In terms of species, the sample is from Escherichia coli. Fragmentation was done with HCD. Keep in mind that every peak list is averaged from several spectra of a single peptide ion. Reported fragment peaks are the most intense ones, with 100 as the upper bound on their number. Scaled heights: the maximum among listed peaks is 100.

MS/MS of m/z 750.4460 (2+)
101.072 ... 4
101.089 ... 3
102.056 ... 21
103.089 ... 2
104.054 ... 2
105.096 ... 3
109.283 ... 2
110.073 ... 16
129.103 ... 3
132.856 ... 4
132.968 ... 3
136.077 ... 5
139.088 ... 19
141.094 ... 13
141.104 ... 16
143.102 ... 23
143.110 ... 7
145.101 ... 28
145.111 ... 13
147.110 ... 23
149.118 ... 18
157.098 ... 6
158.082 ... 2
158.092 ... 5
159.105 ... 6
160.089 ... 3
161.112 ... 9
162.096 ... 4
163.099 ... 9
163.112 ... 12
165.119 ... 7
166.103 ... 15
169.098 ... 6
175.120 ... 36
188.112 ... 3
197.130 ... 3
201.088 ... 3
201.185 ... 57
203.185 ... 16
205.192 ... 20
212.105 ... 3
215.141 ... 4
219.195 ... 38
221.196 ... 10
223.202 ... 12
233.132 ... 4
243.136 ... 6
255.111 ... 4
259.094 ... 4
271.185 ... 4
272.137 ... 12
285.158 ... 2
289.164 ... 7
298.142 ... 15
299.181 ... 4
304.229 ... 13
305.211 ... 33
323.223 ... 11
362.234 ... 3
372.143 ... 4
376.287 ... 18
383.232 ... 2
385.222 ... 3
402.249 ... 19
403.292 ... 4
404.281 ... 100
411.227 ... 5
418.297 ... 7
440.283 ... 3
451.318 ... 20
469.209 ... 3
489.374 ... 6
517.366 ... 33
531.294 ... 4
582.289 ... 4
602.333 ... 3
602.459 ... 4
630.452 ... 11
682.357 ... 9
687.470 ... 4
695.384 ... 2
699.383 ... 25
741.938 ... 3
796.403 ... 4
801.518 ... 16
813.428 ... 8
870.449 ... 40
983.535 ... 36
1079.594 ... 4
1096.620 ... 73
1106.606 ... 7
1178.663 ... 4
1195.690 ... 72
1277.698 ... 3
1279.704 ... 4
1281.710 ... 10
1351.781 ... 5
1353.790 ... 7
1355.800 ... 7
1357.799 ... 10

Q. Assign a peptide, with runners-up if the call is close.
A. [iTRAQ8plex]-VLLGNPAEINR 99%

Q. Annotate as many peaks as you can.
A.
* 102.056 = immonium E
* 158.092 = y1-NH3
* 175.120 = y1
* 272.137 = y2-NH3
* 285.158 = internal LGN
* 289.164 = y2
* 298.142 = internal PAE
* 305.211 = tag ion
* 376.287 = a1
* 385.222 = y3-NH3
* 402.249 = y3
* 404.281 = b1
* 411.227 = internal PAEI
* 489.374 = a2
* 517.366 = b2
* 531.294 = y4
* 602.333 = y5
* 602.459 = a3
* 630.452 = b3
* 682.357 = y6-NH3
* 687.470 = b4
* 699.383 = y6
* 741.938 = precursor-NH3++
* 796.403 = y7-NH3
* 801.518 = b5
* 813.428 = y7
* 870.449 = y8
* 983.535 = y9
* 1079.594 = y10-NH3
* 1096.620 = y10

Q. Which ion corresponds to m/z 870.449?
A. Ion y8 is the peak at m/z 870.449: the last 8 residues (GNPAEINR), charge 1+.